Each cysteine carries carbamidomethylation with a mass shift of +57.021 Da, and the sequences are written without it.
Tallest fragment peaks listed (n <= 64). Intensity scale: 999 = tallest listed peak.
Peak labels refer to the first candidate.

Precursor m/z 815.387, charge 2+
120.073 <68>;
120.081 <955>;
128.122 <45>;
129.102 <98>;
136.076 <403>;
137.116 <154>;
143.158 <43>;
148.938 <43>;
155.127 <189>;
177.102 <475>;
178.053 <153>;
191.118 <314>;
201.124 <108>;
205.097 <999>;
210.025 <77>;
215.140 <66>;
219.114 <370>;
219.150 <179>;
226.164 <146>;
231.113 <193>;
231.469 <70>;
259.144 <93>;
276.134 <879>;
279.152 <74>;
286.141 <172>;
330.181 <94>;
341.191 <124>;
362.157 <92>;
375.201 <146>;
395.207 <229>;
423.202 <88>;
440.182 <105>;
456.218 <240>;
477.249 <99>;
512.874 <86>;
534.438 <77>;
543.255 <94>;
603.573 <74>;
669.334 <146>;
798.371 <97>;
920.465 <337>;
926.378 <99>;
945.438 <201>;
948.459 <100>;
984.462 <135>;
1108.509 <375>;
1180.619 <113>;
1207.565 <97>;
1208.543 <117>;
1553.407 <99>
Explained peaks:
m/z 120.081: imm. F
m/z 136.076: imm. Y
m/z 137.116: y(1)-H2O
m/z 155.127: y(1)
m/z 177.102: a(2)
m/z 191.118: int(FA-CO)
m/z 205.097: b(2)
m/z 219.114: int(FA)
m/z 226.164: y(2)
m/z 276.134: b(3)
m/z 341.191: y(3)
m/z 395.207: a(4)
m/z 423.202: b(4)
m/z 440.182: int(YFE)
m/z 456.218: y(4)
m/z 669.334: y(6)
m/z 798.371: y(7)
m/z 945.438: y(8)
m/z 1108.509: y(9)
m/z 1207.565: y(10)
Peptide matches:
1) GFAFVYFENVDDAK[Label:13C(6)15N(2)] (almost certain)
Calculated monoisotopic mass: 1628.7602 Da; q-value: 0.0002; Protein match: Transformer-2 protein homolog beta (TRA2B, P62995); Position in protein: 160-173; Measured neutral mass: 1628.759 Da

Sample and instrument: The sample is from Homo sapiens. Conditions of this sample: strain: HEK293; material: cells; extract: streptavidin pulldown; silac mix: light naive cells vs heavy SBP-tagged eIF4A1-expressing cells. The sample was digested using trypsin. Instrument = Q Exactive.